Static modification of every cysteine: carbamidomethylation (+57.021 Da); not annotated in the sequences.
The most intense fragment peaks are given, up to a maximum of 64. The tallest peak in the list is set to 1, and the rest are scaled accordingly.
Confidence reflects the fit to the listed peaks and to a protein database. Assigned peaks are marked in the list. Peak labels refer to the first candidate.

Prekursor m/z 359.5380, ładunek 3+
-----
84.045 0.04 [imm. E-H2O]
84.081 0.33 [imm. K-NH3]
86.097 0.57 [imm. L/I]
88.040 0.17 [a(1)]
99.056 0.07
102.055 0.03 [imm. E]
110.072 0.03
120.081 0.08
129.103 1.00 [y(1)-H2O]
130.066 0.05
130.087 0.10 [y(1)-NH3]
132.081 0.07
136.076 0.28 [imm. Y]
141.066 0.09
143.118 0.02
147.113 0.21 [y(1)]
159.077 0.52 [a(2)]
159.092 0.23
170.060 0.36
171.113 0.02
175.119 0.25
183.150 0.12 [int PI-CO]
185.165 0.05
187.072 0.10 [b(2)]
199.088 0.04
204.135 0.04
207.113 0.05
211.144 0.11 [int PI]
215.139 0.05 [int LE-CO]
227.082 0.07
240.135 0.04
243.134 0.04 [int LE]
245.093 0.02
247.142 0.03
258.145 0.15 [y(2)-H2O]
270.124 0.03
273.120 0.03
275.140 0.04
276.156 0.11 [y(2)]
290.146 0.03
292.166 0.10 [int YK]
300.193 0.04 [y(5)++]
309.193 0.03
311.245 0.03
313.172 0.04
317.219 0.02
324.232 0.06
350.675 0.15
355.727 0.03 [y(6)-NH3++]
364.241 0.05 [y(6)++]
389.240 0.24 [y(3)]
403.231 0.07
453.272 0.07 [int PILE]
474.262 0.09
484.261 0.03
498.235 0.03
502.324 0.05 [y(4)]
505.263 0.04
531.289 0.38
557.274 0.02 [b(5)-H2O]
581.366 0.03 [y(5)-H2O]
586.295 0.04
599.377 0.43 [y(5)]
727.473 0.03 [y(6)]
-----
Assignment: DAYKPILEK
Estimated probability: 99%
Modifications: none; Formula: C50H81N11O15; Precursor mass error: +0.8 ppm; Bond coverage: 7 of 8; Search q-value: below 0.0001; Observed mass: 1075.592 Da

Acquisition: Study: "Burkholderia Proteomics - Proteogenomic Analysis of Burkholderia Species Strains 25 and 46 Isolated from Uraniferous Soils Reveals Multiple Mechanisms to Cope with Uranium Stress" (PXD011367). Derived from Burkholderia sp. H5.7(2011). Protease for the digest: trypsin. Instrument used: Q Exactive.